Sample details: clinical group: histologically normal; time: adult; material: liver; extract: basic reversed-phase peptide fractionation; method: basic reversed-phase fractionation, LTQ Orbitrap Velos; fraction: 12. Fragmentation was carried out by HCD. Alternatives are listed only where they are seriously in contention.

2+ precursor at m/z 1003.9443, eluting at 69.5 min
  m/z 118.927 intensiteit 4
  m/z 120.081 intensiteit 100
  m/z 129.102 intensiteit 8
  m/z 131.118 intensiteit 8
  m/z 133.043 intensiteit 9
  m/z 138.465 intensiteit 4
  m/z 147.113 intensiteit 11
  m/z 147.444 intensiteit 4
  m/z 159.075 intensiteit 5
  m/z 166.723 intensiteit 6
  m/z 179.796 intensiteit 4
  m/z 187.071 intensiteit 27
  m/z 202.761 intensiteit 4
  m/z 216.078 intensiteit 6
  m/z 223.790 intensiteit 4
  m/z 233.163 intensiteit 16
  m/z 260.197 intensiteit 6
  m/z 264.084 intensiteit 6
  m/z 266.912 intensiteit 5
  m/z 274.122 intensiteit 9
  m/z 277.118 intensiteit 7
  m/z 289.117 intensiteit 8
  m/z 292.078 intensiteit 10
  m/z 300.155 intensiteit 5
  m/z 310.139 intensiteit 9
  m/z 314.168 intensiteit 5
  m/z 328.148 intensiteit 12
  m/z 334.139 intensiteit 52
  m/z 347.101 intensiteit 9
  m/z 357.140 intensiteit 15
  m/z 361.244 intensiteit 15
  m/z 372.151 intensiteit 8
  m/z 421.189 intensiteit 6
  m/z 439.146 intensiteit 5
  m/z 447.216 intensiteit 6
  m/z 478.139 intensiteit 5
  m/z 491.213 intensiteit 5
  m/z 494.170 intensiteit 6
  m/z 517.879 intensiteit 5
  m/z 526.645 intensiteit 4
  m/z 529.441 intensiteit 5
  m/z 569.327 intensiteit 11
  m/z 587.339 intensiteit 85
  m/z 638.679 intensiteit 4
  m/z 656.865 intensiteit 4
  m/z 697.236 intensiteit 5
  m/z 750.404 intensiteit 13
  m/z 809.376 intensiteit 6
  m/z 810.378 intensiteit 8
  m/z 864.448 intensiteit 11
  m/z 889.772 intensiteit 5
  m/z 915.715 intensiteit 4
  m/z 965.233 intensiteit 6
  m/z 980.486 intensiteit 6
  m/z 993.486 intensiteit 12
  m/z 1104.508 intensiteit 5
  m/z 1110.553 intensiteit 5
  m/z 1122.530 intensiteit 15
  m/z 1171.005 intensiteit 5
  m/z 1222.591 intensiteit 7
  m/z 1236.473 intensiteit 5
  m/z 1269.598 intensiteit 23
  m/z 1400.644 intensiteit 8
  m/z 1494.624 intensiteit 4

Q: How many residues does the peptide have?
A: 16 residues long.

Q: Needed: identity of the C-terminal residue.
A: Residue: lysine (K).

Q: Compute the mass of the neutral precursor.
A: That works out to 2005.874 Da: (m/z − 1.00728) × 2.

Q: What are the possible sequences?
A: GEFLC[Carbamidomethyl]MFEENYPETLK
Reliability: 99%

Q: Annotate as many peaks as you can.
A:
120.081 → Imm-F
129.102 → y1-H2O
133.043 → Imm-C(cam)
147.113 → y1
159.075 → a2
187.071 → b2
260.197 → y2
264.084 → internal C[Carbamidomethyl]M-CO
274.122 → internal LC[Carbamidomethyl]
277.118 → internal EF
292.078 → internal C[Carbamidomethyl]M
310.139 → internal PET-H2O
328.148 → internal PET
334.139 → b3
361.244 → y3
421.189 → internal FLC[Carbamidomethyl]
439.146 → internal C[Carbamidomethyl]MF
491.213 → internal YPET
569.327 → y5-H2O
587.339 → y5
750.404 → y6
864.448 → y7
993.486 → y8
1122.530 → y9
1269.598 → y10
1400.644 → y11

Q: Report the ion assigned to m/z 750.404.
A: The signal at m/z 750.404 corresponds to y6, namely the last 6 residues (YPETLK), charge 1+.

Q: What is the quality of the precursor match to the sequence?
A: theoretical_mz=1003.9474; error=-3.0 ppm.

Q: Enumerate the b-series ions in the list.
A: b2 and b3.

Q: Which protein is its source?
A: SEC14-like protein 2 (SEC14L2, O76054), residues 172 to 187.